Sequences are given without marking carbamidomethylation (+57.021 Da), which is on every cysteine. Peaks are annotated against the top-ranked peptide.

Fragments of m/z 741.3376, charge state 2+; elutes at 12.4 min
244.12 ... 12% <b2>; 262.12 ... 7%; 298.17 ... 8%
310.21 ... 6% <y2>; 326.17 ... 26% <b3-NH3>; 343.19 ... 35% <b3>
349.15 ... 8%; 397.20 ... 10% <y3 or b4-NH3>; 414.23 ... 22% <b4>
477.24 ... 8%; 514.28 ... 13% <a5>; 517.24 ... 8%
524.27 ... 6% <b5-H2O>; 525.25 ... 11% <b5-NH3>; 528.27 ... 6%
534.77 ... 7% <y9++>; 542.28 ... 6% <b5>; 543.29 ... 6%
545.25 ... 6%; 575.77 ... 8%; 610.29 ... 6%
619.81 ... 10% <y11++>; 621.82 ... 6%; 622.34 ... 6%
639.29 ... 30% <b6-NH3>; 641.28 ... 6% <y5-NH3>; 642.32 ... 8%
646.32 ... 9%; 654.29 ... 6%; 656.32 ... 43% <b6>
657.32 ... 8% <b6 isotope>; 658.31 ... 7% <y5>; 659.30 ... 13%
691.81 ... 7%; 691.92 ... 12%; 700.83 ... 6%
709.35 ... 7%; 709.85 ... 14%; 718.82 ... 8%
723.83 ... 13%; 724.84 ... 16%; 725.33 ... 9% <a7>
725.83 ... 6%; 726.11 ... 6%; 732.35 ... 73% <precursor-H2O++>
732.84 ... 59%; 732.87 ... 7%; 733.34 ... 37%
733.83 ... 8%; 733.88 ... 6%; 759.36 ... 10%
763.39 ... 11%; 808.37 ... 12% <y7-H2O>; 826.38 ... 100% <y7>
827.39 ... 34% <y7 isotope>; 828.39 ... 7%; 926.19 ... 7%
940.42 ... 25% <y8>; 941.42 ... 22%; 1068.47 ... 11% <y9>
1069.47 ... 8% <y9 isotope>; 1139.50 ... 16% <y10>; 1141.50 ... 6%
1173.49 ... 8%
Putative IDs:
* QDVAQNPANM[+15.9949]SKY, 0.99
Share of listed intensity explained: 58%
Bonds covered: 7 of 12
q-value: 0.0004
Observed mass: 1480.661 Da
Order not fixed by the main ion series: Q1-D2, P7-A8, N9-S11, K12-Y13

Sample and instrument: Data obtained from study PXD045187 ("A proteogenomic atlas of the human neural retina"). The sample originates from Homo sapiens. Retina homogenised, reduced/alkylated, in-solution digestion with trypsin, chymotrypsin or LysC+AspN; Evosep One C18 (30 samples/day), timsTOF Pro 2, positive mode dda-PASEF. The sample: material: neural retina; clinical group: healthy (no visual impairment). Enzyme used for proteolysis: chymotrypsin. Instrument = timsTOF Pro 2. Fragments were measured at unit resolution, so match them within 0.5 m/z.